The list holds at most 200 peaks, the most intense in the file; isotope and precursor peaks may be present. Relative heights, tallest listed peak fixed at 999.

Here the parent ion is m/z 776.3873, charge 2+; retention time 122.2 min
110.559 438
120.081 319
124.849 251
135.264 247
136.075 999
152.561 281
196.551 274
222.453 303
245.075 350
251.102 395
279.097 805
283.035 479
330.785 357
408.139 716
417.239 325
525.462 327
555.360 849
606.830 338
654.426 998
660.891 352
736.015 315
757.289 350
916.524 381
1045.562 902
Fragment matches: y5 (555.36) | y6 +V (654.43) | y8 +FD (916.52) | y9 +E (1045.56) | b2 +YD (279.10) | b3 +E (408.14) | a2 (251.10) | DE internal (245.08) | imm F (120.08) | imm Y (136.08)
Possible identities: {"YDEVEFDVPIGIR": "99%"}
Molecular formula: C71H106N16O23
Calculated monoisotopic mass: 1550.7617 Da
Explained intensity: 59%
Bond coverage: 6 of 12
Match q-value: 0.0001
From protein: NADH dehydrogenase [ubiquinone] iron-sulfur protein 2, mitochondrial (NDUFS2, A0A671UI36)
Protein positions: 317-329

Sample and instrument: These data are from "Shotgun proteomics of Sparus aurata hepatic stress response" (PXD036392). Taxonomy: Sparus aurata. The sample: material: liver; trial: net handling; time: 45 days. The digest was prepared with trypsin. Mass spectrometer: Q Exactive.